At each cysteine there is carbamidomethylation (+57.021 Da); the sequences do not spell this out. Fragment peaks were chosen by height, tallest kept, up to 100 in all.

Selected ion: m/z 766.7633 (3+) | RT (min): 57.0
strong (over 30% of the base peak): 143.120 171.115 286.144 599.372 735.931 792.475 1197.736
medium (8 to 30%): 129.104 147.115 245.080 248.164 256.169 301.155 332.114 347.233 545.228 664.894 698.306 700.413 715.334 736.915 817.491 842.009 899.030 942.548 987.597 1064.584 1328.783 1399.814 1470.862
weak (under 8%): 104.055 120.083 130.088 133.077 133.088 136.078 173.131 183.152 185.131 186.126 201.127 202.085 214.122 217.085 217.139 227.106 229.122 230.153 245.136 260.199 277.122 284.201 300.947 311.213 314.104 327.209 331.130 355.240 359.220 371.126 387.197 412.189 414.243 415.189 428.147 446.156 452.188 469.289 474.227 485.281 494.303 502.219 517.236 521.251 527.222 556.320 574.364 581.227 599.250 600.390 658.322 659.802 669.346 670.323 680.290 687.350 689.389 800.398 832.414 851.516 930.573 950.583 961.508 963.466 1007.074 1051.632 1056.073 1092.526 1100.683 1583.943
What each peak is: [(104.06, "immonium M"), (129.10, "y1-H2O+"), (130.09, "y1-NH3+"), (143.12, "a2+"), (147.12, "y1+"), (171.12, "b2+"), (173.13, "internal VT-CO"), (185.13, "internal LA"), (186.13, "internal NV-CO"), (201.13, "internal VT"), (202.09, "internal SN"), (214.12, "internal NV"), (217.09, "internal ES"), (229.12, "internal ID"), (230.15, "y2-H2O+"), (245.08, "internal DE"), (248.16, "y2+"), (256.17, "internal LAA"), (284.20, "internal VLA"), (286.14, "b3+"), (301.16, "internal SNV"), (314.10, "internal DES-H2O"), (327.21, "internal NVL"), (331.13, "internal ESN"), (332.11, "internal DES"), (347.23, "y3+"), (355.24, "internal VLAA"), (414.24, "internal SNVL"), (415.19, "b4+"), (446.16, "internal DESN"), (474.23, "a5+"), (494.30, "y9++"), (502.22, "b5+"), (574.36, "y5+"), (599.37, "y11++"), (664.89, "y12++"), (689.39, "y6+"), (698.31, "b7-NH3+"), (700.41, "y13++"), (715.33, "b7+"), (735.93, "y14++"), (792.48, "y15++"), (817.49, "y7+"), (842.01, "y16++"), (899.03, "y17++"), (930.57, "y8+"), (942.55, "y18++"), (987.60, "y9+"), (1007.07, "y19++"), (1056.07, "y20-NH3++"), (1064.58, "y20++"), (1100.68, "y10+"), (1197.74, "y11+"), (1328.78, "y12+"), (1399.81, "y13+"), (1470.86, "y14+"), (1583.94, "y15+")]
Sequence: GIDESNVLAAMPIGIKDNIVTK
Probability: 0.99
Other possibilities: nothing close
Modifications: none; Formula: C100H172N26O33S; Monoisotopic mass: 2297.2301 Da; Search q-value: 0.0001; Protein match: Glutamyl-tRNA(Gln) amidotransferase subunit A (gatA, A0A5F0MIG2); Position in protein: 62-83; Organism: Carnobacterium divergens; Precursor neutral mass: 2297.268 Da; Order not shown by the fragments: G1-I2, N18-I19

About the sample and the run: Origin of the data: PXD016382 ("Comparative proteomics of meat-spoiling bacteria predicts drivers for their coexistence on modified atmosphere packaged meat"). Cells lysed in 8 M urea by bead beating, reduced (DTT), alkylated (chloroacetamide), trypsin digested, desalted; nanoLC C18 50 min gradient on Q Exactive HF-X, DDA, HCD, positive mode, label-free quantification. Sample conditions: material: bacterial cells; medium: meat simulation medium; time: exponential growth phase. Cleavage enzyme: trypsin. Run on Q Exactive HF-X, fragmented with HCD.